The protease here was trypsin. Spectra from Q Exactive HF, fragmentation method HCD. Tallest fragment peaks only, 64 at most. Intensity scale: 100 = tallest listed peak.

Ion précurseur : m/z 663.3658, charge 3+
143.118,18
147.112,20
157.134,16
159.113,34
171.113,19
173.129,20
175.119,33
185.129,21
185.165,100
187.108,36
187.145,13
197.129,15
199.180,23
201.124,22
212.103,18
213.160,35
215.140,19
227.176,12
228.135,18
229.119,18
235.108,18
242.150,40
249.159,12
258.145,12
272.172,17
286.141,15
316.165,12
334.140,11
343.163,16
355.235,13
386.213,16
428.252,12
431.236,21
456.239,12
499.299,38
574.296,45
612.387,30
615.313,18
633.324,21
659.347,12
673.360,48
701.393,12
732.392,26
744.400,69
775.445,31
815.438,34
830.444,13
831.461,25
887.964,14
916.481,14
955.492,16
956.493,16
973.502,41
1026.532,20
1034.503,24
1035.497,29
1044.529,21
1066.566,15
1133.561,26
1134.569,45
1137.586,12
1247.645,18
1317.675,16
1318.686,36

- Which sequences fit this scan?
  VSFADLVVLAGTAAVE[+14.0157]NAAR (strong)

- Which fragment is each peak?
    175.12 y1
  431.24 y4
  574.30 y5
  673.36 y6
  744.40 y7
  815.44 y8
  916.48 y9
  973.50 y10
  187.11 b2
  633.32 b6
  732.39 b7
  831.46 b8
  955.49 y10-H2O
  1026.53 y11-H2O
  316.17 b3-H2O
  615.31 b6-H2O
  159.11 a2
  242.15 LAG internal
  334.14 FAD internal
  956.49 y10-H2O isotope

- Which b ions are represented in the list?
  b2, b6, b7 and b8.

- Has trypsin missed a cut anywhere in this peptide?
  No missed sites.

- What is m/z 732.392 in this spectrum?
  The ion b7 gives the peak at m/z 732.392; it corresponds to the first 7 residues (VSFADLV), charge 1+.

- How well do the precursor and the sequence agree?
  Using the theoretical m/z of 663.3652, one obtains an error of +0.9 ppm.